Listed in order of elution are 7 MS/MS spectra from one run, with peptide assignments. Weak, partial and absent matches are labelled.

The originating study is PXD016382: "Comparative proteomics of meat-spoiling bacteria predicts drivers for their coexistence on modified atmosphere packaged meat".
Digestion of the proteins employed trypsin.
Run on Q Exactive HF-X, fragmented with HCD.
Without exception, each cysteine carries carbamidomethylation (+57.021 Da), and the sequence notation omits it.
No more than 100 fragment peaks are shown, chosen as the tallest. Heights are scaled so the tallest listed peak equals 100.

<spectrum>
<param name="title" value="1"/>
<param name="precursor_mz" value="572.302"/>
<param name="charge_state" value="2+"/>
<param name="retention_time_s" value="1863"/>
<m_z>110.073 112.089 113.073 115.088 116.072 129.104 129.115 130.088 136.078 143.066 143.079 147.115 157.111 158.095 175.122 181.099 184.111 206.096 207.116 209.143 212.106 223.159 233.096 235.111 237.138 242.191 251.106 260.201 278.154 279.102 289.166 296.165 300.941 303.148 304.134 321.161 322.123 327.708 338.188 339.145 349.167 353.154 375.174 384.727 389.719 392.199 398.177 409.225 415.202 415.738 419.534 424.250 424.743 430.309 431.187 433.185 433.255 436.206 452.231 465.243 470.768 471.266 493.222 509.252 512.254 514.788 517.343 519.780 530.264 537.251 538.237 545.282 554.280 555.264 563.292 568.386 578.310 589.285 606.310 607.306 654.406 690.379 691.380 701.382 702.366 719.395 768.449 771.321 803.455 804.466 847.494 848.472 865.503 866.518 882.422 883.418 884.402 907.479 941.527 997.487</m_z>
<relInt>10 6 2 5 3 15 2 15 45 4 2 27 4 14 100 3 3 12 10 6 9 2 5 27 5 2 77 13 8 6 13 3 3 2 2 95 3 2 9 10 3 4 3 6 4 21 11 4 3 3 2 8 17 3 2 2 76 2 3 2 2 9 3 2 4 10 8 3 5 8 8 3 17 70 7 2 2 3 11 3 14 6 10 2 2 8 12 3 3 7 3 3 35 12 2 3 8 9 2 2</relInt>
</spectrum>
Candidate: DYPNHSGIIK
Confidence in the match: 99%
Alternative assignments: none in contention
Mods: none
Order taken from the database: none
Fragment assignments: 110.073 imm H, 129.104 y1-H2O, 130.088 y1-NH3, 136.078 imm Y, 147.115 y1, 242.191 y2-H2O, 251.106 a2, 260.201 y2, 279.102 b2, 327.708 y6++, 339.145 internal NHS, 349.167 internal PNH, 375.174 internal YPN, 384.727 y7++, 424.250 y8-H2O++, 424.743 y8-NH3++, 430.309 y4, 433.255 y8++, 493.222 internal PNHSG, 514.788 y9++, 517.343 y5, 563.292 parent-H2O++, 606.310 internal PNHSGI, 654.406 y6, 768.449 y7, 771.321 b7, 847.494 y8-H2O, 848.472 y8-NH3, 865.503 y8, 884.402 b8, 997.487 b9

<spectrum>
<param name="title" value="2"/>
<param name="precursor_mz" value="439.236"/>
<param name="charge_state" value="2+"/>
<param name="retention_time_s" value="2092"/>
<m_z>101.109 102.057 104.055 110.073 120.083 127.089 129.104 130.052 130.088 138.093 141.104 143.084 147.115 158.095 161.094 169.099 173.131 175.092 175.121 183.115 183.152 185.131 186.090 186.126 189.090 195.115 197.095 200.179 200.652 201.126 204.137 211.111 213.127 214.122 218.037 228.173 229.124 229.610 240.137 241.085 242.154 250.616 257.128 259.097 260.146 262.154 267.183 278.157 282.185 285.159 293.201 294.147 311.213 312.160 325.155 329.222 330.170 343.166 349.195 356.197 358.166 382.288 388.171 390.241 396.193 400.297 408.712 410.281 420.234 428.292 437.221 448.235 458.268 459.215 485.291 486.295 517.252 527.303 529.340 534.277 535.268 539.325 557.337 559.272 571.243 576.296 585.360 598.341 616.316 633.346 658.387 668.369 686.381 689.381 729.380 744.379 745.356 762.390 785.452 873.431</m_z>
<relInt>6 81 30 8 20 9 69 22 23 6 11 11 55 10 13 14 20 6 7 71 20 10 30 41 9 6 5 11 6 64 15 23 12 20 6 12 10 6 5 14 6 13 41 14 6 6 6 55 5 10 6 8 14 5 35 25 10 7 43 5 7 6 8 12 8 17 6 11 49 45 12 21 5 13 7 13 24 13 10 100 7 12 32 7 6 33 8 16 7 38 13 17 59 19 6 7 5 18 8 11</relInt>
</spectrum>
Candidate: TSIQWSR
Confidence in the match: 90%
Alternative assignments: none in contention
Mods: none
Order taken from the database: T1-S2
Fragment assignments: 158.095 y1-NH3, 161.094 a2, 175.121 y1, 189.090 b2, 262.154 y2, 448.235 y3, 559.272 y4-NH3, 576.296 y4, 616.316 b5, 689.381 y5
Likely interfering peptide: EVNVGSMAHSVGK [z=3] - 147.115 y1, 204.137 y2, 343.166 b3, 390.241 y4, 527.303 y5, 598.341 y6, 729.380 y7, 873.431 y9

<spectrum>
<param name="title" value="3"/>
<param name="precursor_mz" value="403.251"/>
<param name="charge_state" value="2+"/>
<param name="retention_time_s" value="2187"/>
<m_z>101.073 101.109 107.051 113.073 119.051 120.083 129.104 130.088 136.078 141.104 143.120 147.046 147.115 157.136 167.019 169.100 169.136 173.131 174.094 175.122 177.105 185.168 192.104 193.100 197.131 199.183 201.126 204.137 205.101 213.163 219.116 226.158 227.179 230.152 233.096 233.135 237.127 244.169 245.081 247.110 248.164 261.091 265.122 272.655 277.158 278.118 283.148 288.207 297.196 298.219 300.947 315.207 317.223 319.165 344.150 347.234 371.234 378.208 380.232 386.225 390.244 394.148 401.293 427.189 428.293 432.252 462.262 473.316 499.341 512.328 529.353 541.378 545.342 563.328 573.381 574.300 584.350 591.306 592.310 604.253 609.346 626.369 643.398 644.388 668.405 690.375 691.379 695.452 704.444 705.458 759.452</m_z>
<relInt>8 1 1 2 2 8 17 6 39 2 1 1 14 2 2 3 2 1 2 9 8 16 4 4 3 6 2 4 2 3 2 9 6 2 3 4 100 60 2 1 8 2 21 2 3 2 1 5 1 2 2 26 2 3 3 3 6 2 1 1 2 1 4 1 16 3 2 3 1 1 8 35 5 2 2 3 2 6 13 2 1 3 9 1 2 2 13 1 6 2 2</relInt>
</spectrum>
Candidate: TYIIAPK
Confidence in the match: 99%
Alternative assignments: none in contention
Mods: none
Order taken from the database: none
Fragment assignments: 101.109 imm K, 129.104 y1-H2O, 130.088 y1-NH3, 136.078 imm Y, 141.104 internal AP-CO, 147.115 y1, 169.100 internal AP, 199.183 internal II-CO, 226.158 y2-H2O, 227.179 internal II, 237.127 a2, 244.169 y2, 247.110 b2-H2O, 265.122 b2, 277.158 internal YI, 297.196 y3-H2O, 298.219 internal IIA, 315.207 y3, 378.208 b3, 390.244 internal YII, 428.293 y4, 541.378 y5, 704.444 y6

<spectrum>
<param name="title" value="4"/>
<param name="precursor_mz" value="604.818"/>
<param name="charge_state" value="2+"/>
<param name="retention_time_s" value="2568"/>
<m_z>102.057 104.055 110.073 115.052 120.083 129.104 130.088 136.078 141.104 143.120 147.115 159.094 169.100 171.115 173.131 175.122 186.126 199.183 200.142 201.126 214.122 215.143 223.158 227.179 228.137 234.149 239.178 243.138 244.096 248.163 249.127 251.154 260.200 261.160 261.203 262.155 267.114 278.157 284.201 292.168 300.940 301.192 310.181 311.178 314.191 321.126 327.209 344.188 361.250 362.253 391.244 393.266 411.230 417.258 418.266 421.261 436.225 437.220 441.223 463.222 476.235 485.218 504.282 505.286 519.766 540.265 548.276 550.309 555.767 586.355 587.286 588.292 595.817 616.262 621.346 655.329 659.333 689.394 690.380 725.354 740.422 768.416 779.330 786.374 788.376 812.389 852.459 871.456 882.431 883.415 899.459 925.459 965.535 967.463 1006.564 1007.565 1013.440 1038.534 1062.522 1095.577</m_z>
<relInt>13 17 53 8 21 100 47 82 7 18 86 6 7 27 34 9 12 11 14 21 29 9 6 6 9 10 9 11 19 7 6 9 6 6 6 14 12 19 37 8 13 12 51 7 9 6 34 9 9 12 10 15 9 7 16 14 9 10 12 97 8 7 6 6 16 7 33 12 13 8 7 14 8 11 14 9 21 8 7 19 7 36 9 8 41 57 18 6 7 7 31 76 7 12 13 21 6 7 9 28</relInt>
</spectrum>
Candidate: LGIHEAFMYK
Confidence in the match: 99%
Alternative assignments: none in contention
Mods: none
Order taken from the database: none
Fragment assignments: 102.057 imm E, 104.055 imm M, 110.073 imm H, 120.083 imm F, 129.104 y1-H2O, 130.088 y1-NH3, 136.078 imm Y, 143.120 a2, 147.115 y1, 171.115 b2, 223.158 internal IH-CO, 251.154 internal IH, 267.114 internal HE, 284.201 b3, 292.168 y2-H2O, 310.181 y2, 311.178 b6++, 393.266 a4, 421.261 b4, 437.220 internal GIHE, 441.223 y3, 463.222 y7++, 485.218 internal HEAF, 519.766 y8++, 548.276 y9++, 550.309 b5, 588.292 y4, 595.817 parent-H2O++, 621.346 b6, 659.333 y5, 740.422 a7, 768.416 b7, 788.376 y6, 871.456 a8, 899.459 b8, 1062.522 b9
Likely interfering peptide: IGILSGQEYTK [z=2] - 248.163 y2, 411.230 y3, 725.354 y6, 812.389 y7, 1095.577 y10

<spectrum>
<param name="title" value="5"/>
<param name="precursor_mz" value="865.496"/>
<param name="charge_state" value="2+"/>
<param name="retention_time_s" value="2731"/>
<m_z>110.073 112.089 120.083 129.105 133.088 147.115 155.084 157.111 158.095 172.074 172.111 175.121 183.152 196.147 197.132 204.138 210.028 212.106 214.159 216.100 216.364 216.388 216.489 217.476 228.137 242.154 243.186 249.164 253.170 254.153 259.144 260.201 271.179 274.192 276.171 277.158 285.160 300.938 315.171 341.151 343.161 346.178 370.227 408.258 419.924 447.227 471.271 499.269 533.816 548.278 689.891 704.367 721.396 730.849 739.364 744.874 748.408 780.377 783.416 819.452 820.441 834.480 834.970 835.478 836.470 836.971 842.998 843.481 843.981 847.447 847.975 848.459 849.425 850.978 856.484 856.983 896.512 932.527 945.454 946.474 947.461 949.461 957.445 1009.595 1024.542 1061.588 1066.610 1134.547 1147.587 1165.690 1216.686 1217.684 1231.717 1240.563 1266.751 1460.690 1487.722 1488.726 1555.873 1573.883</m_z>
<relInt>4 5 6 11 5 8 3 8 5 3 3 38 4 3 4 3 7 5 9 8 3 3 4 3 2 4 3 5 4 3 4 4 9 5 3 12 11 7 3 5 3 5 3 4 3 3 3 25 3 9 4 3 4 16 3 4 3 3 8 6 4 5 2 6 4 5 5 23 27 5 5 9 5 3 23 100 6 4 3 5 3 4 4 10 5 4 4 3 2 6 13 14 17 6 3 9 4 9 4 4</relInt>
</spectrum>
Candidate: RVNEGLNIIGVTTSTR
Confidence in the match: 99%
Alternative assignments: none in contention
Mods: none
Order taken from the database: V2-N3, G5-N7, T13-S14
Fragment assignments: 112.089 imm R-NH3, 157.111 y1-H2O, 158.095 y1-NH3, 175.121 y1, 259.144 y2-NH3, 276.171 y2, 285.160 internal GLN, 346.178 y3-NH3, 370.227 b3, 447.227 y4-NH3, 499.269 b4, 533.816 b10++, 548.278 y5-NH3, 704.367 y7-NH3, 721.396 y7, 783.416 b7, 834.480 y8, 856.484 parent-H2O++, 856.983 parent-NH3++, 896.512 b8, 1009.595 b9, 1066.610 b10, 1165.690 b11, 1231.717 y12, 1266.751 b12, 1555.873 b15, 1573.883 y15

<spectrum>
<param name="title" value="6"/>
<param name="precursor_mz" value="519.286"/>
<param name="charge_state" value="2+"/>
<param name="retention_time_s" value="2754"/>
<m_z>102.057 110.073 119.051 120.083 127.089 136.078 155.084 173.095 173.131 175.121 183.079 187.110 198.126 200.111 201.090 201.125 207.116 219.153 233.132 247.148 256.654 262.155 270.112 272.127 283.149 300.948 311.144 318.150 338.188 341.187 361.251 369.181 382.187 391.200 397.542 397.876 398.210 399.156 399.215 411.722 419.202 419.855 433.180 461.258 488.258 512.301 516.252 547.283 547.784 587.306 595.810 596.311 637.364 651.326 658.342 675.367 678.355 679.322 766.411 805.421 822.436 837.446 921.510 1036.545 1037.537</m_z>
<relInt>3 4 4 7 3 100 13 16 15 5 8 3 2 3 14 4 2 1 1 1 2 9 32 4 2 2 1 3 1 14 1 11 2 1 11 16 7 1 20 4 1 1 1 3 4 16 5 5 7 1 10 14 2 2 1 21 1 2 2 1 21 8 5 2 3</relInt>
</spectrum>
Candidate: SIAEFETLK
Confidence in the match: 45%
Alternative assignments: SLAEFETLK, 45%
Fragment assignments, taking the likeliest candidate: 102.057 imm E, 120.083 imm F, 173.131 a2, 201.125 b2, 361.251 y3, 637.364 y5, 766.411 y6, 837.446 y7

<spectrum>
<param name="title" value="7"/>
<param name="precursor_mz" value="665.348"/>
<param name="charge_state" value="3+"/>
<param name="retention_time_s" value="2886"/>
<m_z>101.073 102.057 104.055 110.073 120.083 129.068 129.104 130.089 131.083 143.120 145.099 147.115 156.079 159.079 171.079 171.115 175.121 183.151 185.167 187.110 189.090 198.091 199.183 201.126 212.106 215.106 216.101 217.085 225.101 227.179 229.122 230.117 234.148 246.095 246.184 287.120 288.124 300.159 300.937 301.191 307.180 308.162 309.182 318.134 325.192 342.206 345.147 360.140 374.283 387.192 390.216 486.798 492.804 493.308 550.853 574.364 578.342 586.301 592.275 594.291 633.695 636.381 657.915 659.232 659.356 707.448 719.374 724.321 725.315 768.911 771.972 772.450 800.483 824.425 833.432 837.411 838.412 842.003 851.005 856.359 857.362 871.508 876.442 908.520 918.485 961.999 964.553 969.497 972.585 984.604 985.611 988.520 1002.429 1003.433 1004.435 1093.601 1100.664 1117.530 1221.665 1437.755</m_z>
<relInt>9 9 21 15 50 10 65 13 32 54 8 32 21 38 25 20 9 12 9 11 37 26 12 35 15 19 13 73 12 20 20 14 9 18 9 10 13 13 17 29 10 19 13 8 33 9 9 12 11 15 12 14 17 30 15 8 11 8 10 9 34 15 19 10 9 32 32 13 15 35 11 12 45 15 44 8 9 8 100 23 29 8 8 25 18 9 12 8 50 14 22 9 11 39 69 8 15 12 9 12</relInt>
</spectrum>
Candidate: ASGIEVSEQETNIFDKVK
Confidence in the match: 99%
Alternative assignments: none in contention
Mods: none
Order taken from the database: S7-E8, T11-I13, F14-D15
Fragment assignments: 101.073 imm Q, 102.057 imm E, 120.083 imm F, 129.104 y1-H2O, 130.089 y1-NH3, 131.083 a2, 147.115 y1, 159.079 b2, 198.091 b3-H2O, 216.101 b3, 246.184 y2, 300.159 internal GIE, 342.206 internal IEV, 345.147 internal SEQ, 374.283 y3, 387.192 internal SGIE, 636.381 y5, 719.374 y12++, 768.911 y13++, 824.425 y14-H2O++, 833.432 y14++, 918.485 y16++, 961.999 y17++, 964.553 y8, 1093.601 y9, 1221.665 y10, 1437.755 y12